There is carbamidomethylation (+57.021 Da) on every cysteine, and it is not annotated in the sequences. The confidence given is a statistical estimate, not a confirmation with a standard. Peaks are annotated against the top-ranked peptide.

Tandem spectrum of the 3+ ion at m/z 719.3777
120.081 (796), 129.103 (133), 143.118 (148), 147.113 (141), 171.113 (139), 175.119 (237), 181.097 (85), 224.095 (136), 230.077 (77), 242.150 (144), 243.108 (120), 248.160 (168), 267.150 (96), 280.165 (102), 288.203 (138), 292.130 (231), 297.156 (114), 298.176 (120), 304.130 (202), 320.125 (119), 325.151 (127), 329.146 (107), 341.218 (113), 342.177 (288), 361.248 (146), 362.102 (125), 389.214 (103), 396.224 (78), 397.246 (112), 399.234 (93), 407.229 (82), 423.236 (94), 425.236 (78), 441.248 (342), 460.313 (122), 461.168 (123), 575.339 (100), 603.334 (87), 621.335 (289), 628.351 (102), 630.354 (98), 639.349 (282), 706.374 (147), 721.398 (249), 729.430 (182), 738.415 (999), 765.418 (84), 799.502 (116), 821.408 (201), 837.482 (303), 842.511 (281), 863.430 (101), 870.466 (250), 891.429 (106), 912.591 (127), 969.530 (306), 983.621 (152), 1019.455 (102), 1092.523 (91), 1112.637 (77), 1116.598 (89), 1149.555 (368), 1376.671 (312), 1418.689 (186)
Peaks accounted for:
129.10	y1-H2O
143.12	VA-CO internal
147.11	y1
171.11	VA internal
230.08	GGD internal
243.11	b2
248.16	y2
280.17	VPT-H2O internal
298.18	VPT internal
325.15	b3-NH3
329.15	VGGD internal
342.18	b3
361.25	y3
362.10	DMD internal
397.25	VVPT internal
423.24	b4-H2O
441.25	b4
460.31	y4
461.17	DVDM internal
575.34	y5
621.34	b6-H2O
639.35	b6
706.37	y6
738.42	b7
821.41	y7
837.48	b8
1092.52	y10
1149.56	y11
Call: QNVVPTVVAVGGDVDMDVLTK [almost certain]
Chemical formula: C93H158N24O32S | Calculated mass: 2155.1195 Da | Bonds covered: 15 of 20 | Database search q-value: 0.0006 | From protein: Collagen alpha-2(VI) chain (Col6a2, Q02788) | Position in protein: 982-1002 | Organism: Mus musculus | Neutral mass: 2155.111 Da | Residues whose order the peaks leave open: Q1-N2, P5-T6, A9-V10, G12-V14

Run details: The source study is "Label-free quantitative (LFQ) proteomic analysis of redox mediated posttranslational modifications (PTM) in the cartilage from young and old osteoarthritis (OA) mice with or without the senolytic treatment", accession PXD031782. Organism: Mus musculus. Recorded for this sample: strain: C57BL/6; material: knee joint cartilage; health: osteoarthritis (anterior cruciate ligament transection). Peptides were generated by digestion with trypsin. The peptides were measured on Q Exactive HF.